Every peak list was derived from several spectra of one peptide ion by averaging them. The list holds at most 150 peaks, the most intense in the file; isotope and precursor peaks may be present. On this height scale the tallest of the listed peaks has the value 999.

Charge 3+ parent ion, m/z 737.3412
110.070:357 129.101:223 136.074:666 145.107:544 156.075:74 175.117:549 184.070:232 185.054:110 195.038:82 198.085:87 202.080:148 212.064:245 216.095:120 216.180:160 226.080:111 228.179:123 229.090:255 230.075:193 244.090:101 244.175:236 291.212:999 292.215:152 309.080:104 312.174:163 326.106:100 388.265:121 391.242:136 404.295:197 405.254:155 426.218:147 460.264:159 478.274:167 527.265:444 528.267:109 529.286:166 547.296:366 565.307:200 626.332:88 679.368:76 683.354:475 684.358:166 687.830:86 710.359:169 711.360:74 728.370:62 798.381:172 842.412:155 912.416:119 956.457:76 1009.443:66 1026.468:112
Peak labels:
175.12: y1
312.17: y2
426.22: y3
527.27: y4
626.33: y5
683.35: y6
798.38: y7
912.42: y8
1026.47: y9
244.18: b1
391.24: b2
478.27: b3
565.31: b4
728.37: b5
842.41: b6
956.46: b7
1009.44: y9-NH3
460.26: b3-H2O
547.30: b4-H2O
710.36: b5-H2O
216.18: a1
198.09: int TN-H2O
202.08: int ND-CO
216.10: int TN
229.09: int NN
230.08: int ND
110.07: imm. H
136.07: imm. Y
145.11: whole tag
528.27: y4 iso1
684.36: y6 iso1
711.36: b5-H2O iso1
Proposed sequence: (+144.10)-VFSSYNNNNNNDGVTNHR
Confidence in the match: 99%
Modified residues: an iTRAQ 4-plex tag on the N-terminus
Calculated monoisotopic mass: 2209.0019 Da
Matched intensity: 67%
Cleavages seen: 16 of 17
Stretches of unproven order: none

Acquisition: The sample was sourced from Plasmodium falciparum. Precursor fragmentation: HCD.